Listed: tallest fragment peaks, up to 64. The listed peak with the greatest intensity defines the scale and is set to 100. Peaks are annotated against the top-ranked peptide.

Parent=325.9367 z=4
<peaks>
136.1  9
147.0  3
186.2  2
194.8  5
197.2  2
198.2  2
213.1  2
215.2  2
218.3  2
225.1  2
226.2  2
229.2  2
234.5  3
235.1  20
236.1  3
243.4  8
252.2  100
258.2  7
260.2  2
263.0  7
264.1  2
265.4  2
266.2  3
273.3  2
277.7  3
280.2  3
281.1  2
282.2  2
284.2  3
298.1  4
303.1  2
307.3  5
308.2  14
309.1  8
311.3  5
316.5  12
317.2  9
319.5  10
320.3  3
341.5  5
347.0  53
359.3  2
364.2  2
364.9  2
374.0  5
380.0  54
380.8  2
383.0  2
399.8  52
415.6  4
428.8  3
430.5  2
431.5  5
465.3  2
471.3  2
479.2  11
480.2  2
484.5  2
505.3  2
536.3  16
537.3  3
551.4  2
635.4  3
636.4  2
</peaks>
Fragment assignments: 147.0: y1 +K; 260.2: y2 +I; 252.2: y4++ +DK; 347.0: y9+++; 380.0: y10+++ +V; 263.0: b2 +YV; 471.3: b4 +AH; 399.8: b7++ +LVD; 235.1: a2; 136.1: Y immonium
Plausible peptides:
1) YVAHLVDDKIK	98%
Molecular formula: C60H97N15O17 | Theoretical neutral mass: 1299.7187 Da | Intensity explained: 58% | Cleavages seen: 6 of 10 | Protein match: Cell division protein ZapA (NWMN_1053, A0A0H3KC94) | Residues: 30-40 | Neutral mass: 1299.718 Da

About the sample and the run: Sample origin: Staphylococcus aureus subsp. aureus str. Newman. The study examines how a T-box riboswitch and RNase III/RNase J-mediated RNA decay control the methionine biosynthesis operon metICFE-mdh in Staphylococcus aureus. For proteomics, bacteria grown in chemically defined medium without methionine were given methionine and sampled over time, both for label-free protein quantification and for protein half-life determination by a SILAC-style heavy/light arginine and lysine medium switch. Sample details: strain: Newman; material: cells; medium: chemically defined medium without methionine; treatment: methionine addition after methionine deprivation; dose: 10 mM methionine; time: 240 min after methionine addition; method: Orbitrap Elite, label-free. The protease here was trypsin. Fragmented by CID. Fragment m/z values are accurate only to about 0.5.